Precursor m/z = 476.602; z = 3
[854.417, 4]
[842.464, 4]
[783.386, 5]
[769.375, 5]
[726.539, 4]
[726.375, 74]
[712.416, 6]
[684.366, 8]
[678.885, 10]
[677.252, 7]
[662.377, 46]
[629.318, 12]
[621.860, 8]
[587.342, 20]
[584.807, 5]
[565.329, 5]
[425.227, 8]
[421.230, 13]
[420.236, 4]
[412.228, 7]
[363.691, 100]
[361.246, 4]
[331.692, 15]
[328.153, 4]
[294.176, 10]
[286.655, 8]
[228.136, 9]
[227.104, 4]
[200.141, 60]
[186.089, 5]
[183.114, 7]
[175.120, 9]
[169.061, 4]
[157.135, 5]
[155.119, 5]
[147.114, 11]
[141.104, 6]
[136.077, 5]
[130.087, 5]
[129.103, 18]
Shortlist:
  ANLREKEPETLK - 99%
Chemical formula: C61H106N18O21; Neutral mass: 1426.784 Da; Order not shown by the fragments: E5-K6, P8-E9
Identified fragments:
587.342,y5
129.103,y1-H2O
421.230,b7++
147.114,y1
294.176,y5++
678.885,y11++
228.136,b4++
621.860,y10++
412.228,b7-H2O++
712.416,b6
186.089,b2
565.329,y9++
584.807,b10++
130.087,y1-NH3
361.246,y3
169.061,b2-NH3
328.153,internal PET

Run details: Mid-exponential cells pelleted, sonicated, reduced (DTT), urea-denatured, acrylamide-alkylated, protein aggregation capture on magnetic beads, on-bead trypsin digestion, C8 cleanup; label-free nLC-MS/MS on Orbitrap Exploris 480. Sample details: material: cells; genotype: wild type; treatment: electron donor: ethanol; dose: 20 mM; medium: sulfate basal medium with cobalt and vitamin B12; time: mid-exponential phase. The digestion used trypsin. The peptide ions were fragmented by HCD; the mass spectrometer was Orbitrap Exploris 480.